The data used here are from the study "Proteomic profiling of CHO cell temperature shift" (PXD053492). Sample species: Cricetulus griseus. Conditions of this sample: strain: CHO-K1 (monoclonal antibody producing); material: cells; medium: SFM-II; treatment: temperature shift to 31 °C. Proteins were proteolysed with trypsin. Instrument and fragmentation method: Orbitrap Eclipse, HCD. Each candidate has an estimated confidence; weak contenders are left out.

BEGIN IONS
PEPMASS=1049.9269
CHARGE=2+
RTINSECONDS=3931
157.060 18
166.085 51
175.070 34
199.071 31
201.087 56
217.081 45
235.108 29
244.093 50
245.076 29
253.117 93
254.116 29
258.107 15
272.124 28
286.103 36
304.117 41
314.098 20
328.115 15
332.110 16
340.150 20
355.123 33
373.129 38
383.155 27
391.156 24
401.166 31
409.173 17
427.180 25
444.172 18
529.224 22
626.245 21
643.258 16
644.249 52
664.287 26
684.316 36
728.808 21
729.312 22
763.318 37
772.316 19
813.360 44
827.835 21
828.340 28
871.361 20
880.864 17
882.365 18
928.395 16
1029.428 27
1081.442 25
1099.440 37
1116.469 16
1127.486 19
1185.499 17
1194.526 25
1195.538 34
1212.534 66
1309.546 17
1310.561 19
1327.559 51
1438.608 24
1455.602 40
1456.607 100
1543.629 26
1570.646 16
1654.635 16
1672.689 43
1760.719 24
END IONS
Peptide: EAAEQDPDKDIDESESSSF (0.99)
Formula: C85H127N21O41; Calculated mass: 2097.8498 Da; Precursor error: -5.0 ppm; Share of listed intensity explained: 79%; Backbone bonds with an ion: 14 of 18; Protein: Crooked neck-like protein 1 (Crnkl1, G3GVV2); Location: 672-690; Organism: Cricetulus griseus
Fragment matches: 166.09 y1; 253.12 y2; 340.15 y3; 427.18 y4; 643.26 y6; 1455.60 y13; 1570.65 y14; 201.09 b2; 272.12 b3; 401.17 b4; 529.22 b5; 644.25 b6; 1099.44 b10; 1212.53 b11; 1327.56 b12; 664.29 b12++; 1456.61 b13; 728.81 b13++; 1543.63 b14; 772.32 b14++; 1672.69 b15; 235.11 y2-H2O; 409.17 y4-H2O; 254.12 b3-H2O; 383.16 b4-H2O; 626.25 b6-H2O; 1081.44 b10-H2O; 1194.53 b11-H2O; 1309.55 b12-H2O; 1438.61 b13-H2O; 763.32 b14-H2O++; 827.84 b15-H2O++; 828.34 b15-NH3++; 871.36 b16-H2O++; 157.06 internal SS-H2O; 175.07 internal SS; 199.07 internal ES-H2O; 217.08 internal ES; 244.09 internal QD; 245.08 internal DE; 258.11 internal EQ; 314.10 internal DES-H2O; 328.12 internal DPD; 332.11 internal DES; 444.17 internal AEQD; 684.32 internal PDKDID; 729.31 b13++ iso1; 1195.54 b11-H2O iso1